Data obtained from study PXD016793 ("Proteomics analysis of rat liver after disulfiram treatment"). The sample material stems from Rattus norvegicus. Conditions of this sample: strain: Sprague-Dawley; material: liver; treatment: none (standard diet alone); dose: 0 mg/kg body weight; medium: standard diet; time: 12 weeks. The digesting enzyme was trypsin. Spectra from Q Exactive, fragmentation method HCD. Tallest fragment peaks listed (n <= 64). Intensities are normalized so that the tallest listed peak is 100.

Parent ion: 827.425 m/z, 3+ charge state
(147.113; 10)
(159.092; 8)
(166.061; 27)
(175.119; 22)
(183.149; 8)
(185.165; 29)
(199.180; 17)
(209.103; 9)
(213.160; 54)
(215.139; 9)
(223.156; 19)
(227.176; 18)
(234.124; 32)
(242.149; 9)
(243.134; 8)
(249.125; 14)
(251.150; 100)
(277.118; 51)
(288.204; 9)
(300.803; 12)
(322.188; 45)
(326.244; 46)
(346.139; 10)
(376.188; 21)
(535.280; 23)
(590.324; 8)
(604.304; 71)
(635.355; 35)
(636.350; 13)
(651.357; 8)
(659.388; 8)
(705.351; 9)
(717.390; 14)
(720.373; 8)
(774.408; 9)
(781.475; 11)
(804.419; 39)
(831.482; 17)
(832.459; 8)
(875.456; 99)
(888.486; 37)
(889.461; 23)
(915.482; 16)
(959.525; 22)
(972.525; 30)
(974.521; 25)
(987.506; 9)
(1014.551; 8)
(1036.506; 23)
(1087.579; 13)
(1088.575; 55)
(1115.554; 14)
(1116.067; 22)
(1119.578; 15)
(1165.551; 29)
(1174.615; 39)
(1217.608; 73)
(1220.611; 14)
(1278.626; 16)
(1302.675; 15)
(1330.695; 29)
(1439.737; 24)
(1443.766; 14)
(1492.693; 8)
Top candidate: LHAWFSWLHQSQAGPVPLSYR
Probability correct: 0.99
PTMs: none | Chemical formula: C118H166N32O28 | Cleavages seen: 11 of 20 | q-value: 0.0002 | Source protein: Mannosyl-oligosaccharide glucosidase (Mogs, O88941) | Residues: 538-558 | Species: Rattus norvegicus | Neutral mass: 2479.253 Da | Order not shown by the fragments: L1-H2, W4-L8, P15-V16, P17-Y20
Fragment assignments: 175.119 y1 +R; 635.355 y5; 831.482 y7 +PV; 888.486 y8 +G; 959.525 y9 +A; 1087.579 y10 +Q; 1174.615 y11 +S; 1302.675 y12 +Q; 1439.737 y13 +H; 720.373 y13(2+); 1115.554 y19(2+); 251.150 b2 +LH; 322.188 b3 +A; 717.390 y6-17; 223.156 a2; 159.092 imm(W)
Further peaks fit a co-eluting peptide: FEVIEFDDGAGSVLR (2+), giving 277.118 b2; 288.204 y2; 376.188 b3; 774.408 y8; 1036.506 y10; 1165.551 y11; 1278.626 y12